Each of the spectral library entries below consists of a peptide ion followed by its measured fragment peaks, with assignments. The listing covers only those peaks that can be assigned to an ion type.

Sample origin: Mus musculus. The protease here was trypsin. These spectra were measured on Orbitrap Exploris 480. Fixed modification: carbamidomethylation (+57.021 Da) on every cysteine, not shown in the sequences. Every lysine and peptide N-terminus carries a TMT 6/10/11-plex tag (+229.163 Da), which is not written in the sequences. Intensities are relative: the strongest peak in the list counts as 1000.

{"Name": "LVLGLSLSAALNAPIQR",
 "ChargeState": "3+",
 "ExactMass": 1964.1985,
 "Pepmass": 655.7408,
 "moz": [1040.59, 1012.65, 994.66, 953.55, 907.61, 882.52, 812.55, 811.49, 794.54, 725.51, 698.40, 697.52, 681.37, 612.43, 584.36, 555.40, 513.32, 496.29, 442.32, 343.26, 339.20, 315.26, 299.17, 286.15, 230.17, 230.11, 228.13, 201.12, 186.09, 183.11, 175.12, 173.13, 159.08, 158.09],
 "relInt": [239, 139, 146, 149, 73, 293, 1000, 319, 799, 940, 634, 133, 122, 888, 260, 384, 430, 278, 409, 131, 76, 41, 94, 83, 127, 64, 61, 105, 37, 87, 199, 132, 59, 60],
 "assignment": ["y10", "b8", "b8-H2O", "y9", "b7-H2O", "y8", "b6", "y7", "b6-H2O", "b5", "y6", "a5", "y6-NH3", "b4", "y5", "b3", "y4", "y4-NH3", "b2", "b1", "int. PIQ", "a1", "int. ALN", "y2-NH3", "tag ion", "int. SAA", "int. LN", "int. LS", "int. NA", "int. LS-H2O", "y1", "int. LS-CO", "int. SA", "y1-NH3"]}
Certainty: near certain, 99%